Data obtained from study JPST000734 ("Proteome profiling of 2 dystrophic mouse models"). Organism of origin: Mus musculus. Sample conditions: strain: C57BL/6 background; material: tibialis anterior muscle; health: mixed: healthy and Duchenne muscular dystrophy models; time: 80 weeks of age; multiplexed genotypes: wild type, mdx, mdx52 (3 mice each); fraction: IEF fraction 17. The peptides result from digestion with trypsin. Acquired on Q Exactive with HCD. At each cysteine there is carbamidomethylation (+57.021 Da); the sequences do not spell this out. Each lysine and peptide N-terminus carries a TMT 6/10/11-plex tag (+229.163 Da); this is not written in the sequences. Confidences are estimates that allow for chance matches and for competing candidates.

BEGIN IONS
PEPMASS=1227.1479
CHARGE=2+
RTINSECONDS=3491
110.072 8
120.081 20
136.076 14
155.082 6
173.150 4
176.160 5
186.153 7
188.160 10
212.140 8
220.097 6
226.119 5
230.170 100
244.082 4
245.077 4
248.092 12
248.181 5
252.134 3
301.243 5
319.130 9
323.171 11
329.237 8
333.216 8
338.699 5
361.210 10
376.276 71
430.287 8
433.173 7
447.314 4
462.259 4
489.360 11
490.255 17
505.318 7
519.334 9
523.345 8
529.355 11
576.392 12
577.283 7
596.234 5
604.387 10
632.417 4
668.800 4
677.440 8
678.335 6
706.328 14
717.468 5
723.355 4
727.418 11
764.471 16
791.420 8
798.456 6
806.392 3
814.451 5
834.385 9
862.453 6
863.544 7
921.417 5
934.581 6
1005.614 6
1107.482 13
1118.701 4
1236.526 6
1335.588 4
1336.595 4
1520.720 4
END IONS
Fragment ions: 376.276 (y1), 489.360 (y2), 576.392 (y3), 677.440 (y4), 764.471 (y5), 863.544 (y6), 934.581 (y7), 1005.614 (y8), 1118.701 (y9), 361.210 (b1), 490.255 (b2), 577.283 (b3), 706.328 (b4), 834.385 (b5), 921.417 (b6), 1107.482 (b8), 1236.526 (b9), 1335.588 (b10), 333.216 (a1), 462.259 (a2), 678.335 (a4), 806.392 (a5), 230.170 (whole tag), 1336.595 (b10 iso1)
Likeliest peptide: MESEQSADEVLAAVSTSLK
Estimated probability: 99%
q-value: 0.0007
Source protein: Ectonucleoside triphosphate diphosphohydrolase 1 (Entpd1, P55772)
Species: Mus musculus
Measured neutral mass: 2452.281 Da